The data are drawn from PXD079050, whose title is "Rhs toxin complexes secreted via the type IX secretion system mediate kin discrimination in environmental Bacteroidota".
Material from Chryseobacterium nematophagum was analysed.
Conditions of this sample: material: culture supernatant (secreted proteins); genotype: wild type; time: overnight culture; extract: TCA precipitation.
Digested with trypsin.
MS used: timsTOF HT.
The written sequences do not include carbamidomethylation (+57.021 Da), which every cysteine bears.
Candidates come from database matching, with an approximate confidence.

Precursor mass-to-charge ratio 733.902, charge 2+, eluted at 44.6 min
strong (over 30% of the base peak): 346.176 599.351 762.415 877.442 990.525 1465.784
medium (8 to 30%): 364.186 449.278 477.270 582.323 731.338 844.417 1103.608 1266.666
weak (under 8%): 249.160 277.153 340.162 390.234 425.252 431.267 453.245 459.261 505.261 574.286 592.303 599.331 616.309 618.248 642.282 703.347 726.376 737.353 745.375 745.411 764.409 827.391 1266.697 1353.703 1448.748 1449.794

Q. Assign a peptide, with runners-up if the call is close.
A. ISYILDYPQNIK (99%)

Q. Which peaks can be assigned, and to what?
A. internal YI-CO 249.16; internal YI 277.15; internal PQN 340.16; b3-H2O 346.18; b3 364.19; a4 449.28; internal PQNI 453.25; b4-H2O 459.26; b4 477.27; y5-NH3 582.32; y5 599.35; y6 762.42; y7 877.44; y8 990.53; y9 1103.61; y10 1266.67; y11 1353.70

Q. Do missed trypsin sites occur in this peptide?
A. It has none.